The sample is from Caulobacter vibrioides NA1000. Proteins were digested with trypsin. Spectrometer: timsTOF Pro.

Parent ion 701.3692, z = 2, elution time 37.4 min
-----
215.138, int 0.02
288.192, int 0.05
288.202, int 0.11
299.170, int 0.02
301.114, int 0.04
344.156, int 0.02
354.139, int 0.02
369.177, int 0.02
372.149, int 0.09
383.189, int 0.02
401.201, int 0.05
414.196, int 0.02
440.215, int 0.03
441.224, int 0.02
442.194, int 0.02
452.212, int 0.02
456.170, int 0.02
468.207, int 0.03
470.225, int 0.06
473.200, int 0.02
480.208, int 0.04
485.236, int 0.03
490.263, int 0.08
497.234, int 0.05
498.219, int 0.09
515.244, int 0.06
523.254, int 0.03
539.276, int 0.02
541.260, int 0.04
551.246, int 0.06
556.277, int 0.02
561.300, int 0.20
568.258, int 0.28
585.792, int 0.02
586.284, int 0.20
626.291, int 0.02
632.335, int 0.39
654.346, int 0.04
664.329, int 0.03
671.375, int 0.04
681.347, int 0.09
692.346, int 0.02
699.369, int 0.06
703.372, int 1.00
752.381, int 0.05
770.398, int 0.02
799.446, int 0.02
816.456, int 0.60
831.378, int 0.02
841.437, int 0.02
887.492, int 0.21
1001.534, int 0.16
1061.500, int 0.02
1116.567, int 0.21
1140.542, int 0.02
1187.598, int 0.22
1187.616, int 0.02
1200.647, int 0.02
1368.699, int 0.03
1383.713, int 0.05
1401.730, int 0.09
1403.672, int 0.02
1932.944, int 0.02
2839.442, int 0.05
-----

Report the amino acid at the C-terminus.
R, that is, arginine.

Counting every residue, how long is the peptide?
It contains 14 residues.

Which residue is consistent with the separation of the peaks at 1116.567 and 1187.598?
Peak-to-peak difference 71.031; matches alanine (A), residue mass 71.037.

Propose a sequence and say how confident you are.
* TLADNAIAAASDLR (0.99)

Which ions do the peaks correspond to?
288.202 → y2
490.263 → y4
561.300 → y5
632.335 → y6
703.372 → y7
816.456 → y8
887.492 → y9
1001.534 → y10
1116.567 → y11
1187.598 → y12
215.138 → b2
401.201 → b4
515.244 → b5
586.284 → b6
699.369 → b7
770.398 → b8
841.437 → b9
585.792 → y12-NH3++
383.189 → b4-H2O
497.234 → b5-H2O
498.219 → b5-NH3
681.347 → b7-H2O
752.381 → b8-H2O
671.375 → a7
1401.730 → precursor
299.170 → internal NAI
301.114 → internal ADN
372.149 → internal ADNA
414.196 → internal LADN